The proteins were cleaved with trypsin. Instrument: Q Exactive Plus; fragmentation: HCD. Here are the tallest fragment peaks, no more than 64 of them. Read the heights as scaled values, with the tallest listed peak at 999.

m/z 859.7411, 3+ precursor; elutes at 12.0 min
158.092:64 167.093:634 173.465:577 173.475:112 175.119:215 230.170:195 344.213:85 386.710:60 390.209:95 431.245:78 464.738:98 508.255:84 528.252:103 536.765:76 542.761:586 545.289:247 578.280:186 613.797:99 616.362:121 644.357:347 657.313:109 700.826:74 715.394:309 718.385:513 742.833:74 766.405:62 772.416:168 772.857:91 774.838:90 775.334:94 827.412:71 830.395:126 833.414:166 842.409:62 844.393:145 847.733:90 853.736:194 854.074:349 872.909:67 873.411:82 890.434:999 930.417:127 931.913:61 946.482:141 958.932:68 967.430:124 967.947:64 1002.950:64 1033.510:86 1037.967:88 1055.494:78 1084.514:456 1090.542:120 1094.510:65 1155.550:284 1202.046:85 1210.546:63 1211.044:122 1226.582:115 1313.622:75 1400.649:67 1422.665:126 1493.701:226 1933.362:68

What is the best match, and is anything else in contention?
[+229.1629]-NSNVAGSSSGSSSAAH[+57.0215]GDGSALSGAR, probability 0.90

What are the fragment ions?
mz,ion
158.092,y(1)-NH3
175.119,y(1)
230.170,tag ion
344.213,b(1)
390.209,y(4)
431.245,b(2)
542.761,y(11)²⁺
545.289,b(3)
578.280,y(12)²⁺
613.797,y(13)²⁺
616.362,a(4)
644.357,b(4)
657.313,y(14)²⁺
700.826,y(15)²⁺
715.394,b(5)
718.385,y(8)
772.416,b(6)
772.857,y(17)²⁺
833.414,y(9)
844.393,b(16)²⁺
853.736,p-H2O³⁺
854.074,p-NH3³⁺
872.909,b(17)²⁺
873.411,y(10)-NH3
890.434,y(10)
930.417,b(18)²⁺
931.913,y(21)²⁺
946.482,b(8)
958.932,b(19)²⁺
967.430,y(22)²⁺
1033.510,b(9)
1037.967,b(21)²⁺
1084.514,y(11)
1090.542,b(10)
1094.510,b(22)²⁺
1155.550,y(12)
1202.046,b(25)²⁺
1226.582,y(13)
1313.622,y(14)
1400.649,y(15)
1422.665,b(14)
1493.701,b(15)

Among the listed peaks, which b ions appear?
b1, b2, b3, b4, b5, b6, b8, b9, b10, b14, b15, b16, b17, b18, b19, b21, b22 and b25.

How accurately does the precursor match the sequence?
By calculation the m/z is 859.7411, which means an error of 0.0 ppm.

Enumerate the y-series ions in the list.
y1, y4, y8, y9, y10, y11, y12, y13, y14, y15, y17, y21 and y22.